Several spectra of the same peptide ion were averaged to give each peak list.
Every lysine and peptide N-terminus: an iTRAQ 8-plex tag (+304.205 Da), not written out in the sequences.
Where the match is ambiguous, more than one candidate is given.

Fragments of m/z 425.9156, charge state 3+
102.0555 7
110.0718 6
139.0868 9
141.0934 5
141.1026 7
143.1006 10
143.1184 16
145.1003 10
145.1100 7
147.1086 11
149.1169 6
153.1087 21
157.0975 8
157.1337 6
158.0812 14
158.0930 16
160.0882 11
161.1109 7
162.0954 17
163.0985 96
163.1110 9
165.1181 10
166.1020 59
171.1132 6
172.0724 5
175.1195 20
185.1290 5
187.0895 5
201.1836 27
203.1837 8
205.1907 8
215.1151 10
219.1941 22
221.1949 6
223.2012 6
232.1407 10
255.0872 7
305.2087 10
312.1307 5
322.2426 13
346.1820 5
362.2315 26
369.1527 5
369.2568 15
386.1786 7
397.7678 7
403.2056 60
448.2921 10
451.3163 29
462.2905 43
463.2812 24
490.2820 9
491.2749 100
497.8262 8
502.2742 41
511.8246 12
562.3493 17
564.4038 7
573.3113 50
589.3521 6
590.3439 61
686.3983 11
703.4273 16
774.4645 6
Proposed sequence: GEVLAVGNGR (0.99)
Elemental formula: C47[13C]7H94N17[15N]O17; Calculated monoisotopic mass: 1274.7250 Da; Matched intensity: 49%; Backbone bonds with an ion: 9 of 9; From protein: Co-chaperonin GroES (groES, P0A6F9); Species: Escherichia coli; Order not fixed by the main ion series: none
Assigned peaks:
491.2749 → b2
590.3439 → b3
403.2056 → y4
573.3113 → y6
502.2742 → y5
362.2315 → b1
463.2812 → a2
175.1195 → y1
562.3493 → a3
158.0930 → y1-NH3
143.1184 → int AV-CO
703.4273 → b4
686.3983 → y7
215.1151 → y2-NH3
305.2087 → cleaved tag
232.1407 → y2
157.0975 → int VG
386.1786 → y4-NH3
102.0555 → imm. E
171.1132 → int AV
774.4645 → b5
157.1337 → int LA-CO
172.0724 → int GN
185.1290 → int LA
346.1820 → y3

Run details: Origin (species): Escherichia coli. The fragments were produced by HCD.